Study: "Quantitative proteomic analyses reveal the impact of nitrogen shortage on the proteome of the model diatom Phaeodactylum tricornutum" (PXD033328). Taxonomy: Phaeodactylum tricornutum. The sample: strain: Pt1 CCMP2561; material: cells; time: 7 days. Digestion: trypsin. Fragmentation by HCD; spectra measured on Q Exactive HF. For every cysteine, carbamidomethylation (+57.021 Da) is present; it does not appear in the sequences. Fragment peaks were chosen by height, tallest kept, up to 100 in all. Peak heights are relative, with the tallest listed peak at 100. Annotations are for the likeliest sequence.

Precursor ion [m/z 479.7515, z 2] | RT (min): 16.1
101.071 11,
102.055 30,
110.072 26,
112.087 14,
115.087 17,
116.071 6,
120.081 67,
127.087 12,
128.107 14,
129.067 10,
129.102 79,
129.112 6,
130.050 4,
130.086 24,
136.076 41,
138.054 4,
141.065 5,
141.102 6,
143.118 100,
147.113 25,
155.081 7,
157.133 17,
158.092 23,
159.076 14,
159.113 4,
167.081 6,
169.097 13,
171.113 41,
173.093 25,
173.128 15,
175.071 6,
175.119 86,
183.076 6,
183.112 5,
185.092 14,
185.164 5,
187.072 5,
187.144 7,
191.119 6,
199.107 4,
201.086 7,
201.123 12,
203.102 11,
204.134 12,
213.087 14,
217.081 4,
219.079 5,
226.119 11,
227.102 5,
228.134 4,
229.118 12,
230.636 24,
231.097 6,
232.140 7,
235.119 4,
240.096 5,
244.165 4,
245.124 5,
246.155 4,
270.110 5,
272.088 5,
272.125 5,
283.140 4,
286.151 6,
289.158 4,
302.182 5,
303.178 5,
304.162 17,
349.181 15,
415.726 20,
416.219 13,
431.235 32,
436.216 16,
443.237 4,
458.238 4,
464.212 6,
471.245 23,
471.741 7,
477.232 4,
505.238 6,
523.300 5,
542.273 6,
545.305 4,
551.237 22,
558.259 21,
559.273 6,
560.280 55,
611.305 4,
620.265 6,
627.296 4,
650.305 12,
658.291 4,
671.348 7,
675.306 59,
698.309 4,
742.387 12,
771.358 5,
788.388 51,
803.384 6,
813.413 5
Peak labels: y1 = 175.119, y2 = 232.140, y3 = 303.178, y5 = 431.235, y6 = 560.280, y7 = 675.306, y8 = 788.388, b2 = 171.113, y1-NH3 = 158.092, y3-NH3 = 286.151, y6-H2O = 542.273, y8-NH3 = 771.358, a2 = 143.118, immonium E = 102.055, immonium R-NH3 = 112.087, immonium R = 129.112
Best match: AVLDEGAAGR, 0.99
Modified residues: none; Formula: C39H67N13O15; Calculated mass: 957.4880 Da; Matched intensity: 36%; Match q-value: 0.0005; Protein: glutathione synthase (PTTT1_LOCUS43518, A0A8J9SDX4); Protein positions: 197-206; Order not shown by the fragments: A1-V2, G6-A7